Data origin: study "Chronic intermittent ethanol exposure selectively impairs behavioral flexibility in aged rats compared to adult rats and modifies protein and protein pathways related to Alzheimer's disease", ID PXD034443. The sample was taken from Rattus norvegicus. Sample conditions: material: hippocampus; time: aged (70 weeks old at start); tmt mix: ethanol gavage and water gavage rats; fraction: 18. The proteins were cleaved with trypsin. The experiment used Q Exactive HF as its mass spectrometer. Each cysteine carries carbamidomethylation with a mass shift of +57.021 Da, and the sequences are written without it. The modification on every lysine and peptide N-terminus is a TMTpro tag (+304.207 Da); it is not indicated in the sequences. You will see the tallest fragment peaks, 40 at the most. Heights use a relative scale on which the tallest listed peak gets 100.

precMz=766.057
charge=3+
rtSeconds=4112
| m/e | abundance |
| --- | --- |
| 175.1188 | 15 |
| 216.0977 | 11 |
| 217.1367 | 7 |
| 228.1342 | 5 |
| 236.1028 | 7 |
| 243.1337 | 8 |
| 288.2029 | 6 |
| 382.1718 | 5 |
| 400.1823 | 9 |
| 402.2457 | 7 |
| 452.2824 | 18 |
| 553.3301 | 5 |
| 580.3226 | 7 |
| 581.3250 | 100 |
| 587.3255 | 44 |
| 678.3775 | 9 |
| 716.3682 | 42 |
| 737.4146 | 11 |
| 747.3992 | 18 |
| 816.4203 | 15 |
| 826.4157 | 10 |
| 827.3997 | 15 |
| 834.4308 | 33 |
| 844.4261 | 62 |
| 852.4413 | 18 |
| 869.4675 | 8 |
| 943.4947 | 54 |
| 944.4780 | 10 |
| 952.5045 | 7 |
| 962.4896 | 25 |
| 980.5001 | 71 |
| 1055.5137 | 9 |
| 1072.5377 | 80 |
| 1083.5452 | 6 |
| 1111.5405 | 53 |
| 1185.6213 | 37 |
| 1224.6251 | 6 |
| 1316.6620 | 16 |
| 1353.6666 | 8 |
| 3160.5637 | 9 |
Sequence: FEPSSQMIEVQEGQNLR - almost certain, 99%
Matched intensity: 91%
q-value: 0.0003
Protein's organism: Rattus norvegicus
Neutral mass: 2295.149 Da
Stretches of unproven order: G13-Q14
Peak annotations: 175.12 is y1, 216.10 is int SQ, 228.13 is int VQ, 243.13 is int IE, 288.20 is y2, 400.18 is int PSSQ, 402.25 is y3, 452.28 is b1, 553.33 is a2, 581.33 is b2, 587.33 is y5, 678.38 is b3, 716.37 is y6, 747.40 is b4-H2O, 826.42 is y7-H2O, 827.40 is y7-NH3, 834.43 is b5-H2O, 844.43 is y7, 852.44 is b5, 943.49 is y8, 952.50 is a6, 962.49 is b6-H2O, 980.50 is b6, 1055.51 is y9-NH3, 1072.54 is y9, 1083.55 is a7, 1111.54 is b7, 1185.62 is y10, 1224.63 is b8, 1316.66 is y11, 1353.67 is b9